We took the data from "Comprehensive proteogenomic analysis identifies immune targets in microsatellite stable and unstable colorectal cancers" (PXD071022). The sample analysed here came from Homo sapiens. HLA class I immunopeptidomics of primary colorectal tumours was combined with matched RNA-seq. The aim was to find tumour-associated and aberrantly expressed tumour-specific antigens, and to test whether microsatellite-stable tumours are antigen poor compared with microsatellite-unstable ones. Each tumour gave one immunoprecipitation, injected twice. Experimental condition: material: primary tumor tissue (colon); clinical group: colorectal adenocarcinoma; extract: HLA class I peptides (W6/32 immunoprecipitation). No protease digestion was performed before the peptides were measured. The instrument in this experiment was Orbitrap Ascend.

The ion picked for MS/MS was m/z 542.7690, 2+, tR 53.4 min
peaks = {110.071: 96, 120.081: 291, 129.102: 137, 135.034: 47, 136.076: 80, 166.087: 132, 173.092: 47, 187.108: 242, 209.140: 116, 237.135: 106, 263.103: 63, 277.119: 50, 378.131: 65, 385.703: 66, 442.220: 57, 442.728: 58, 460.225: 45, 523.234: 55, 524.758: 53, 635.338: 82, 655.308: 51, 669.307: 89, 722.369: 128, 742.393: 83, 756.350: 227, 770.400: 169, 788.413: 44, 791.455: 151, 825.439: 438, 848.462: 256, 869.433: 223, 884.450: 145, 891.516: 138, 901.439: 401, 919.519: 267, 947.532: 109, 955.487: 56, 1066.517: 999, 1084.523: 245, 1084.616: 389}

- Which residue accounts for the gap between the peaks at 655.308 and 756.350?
  Between the peaks lies a gap of 101.042, matching threonine (T), for which the residue mass is 101.048.

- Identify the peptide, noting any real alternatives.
  EAKTRMAMF
Confidence: near certain, 99%

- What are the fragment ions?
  {"b8-18": 901.439, "immonium F": 120.081, "parent": 1084.523, "y6": 756.350, "b7-18": 770.400, "y7": 884.450, "y1": 166.087, "b7-18^2": 385.703, "y7^2": 442.728, "y8": 955.487, "y5": 655.308, "a2": 173.092, "b8^2": 460.225, "b7": 788.413}

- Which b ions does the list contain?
  b7 and b8.

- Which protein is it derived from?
  STE20-like serine/threonine-protein kinase (SLK, Q9H2G2), residues 1078 to 1086.

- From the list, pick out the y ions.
  y1, y5, y6, y7 and y8.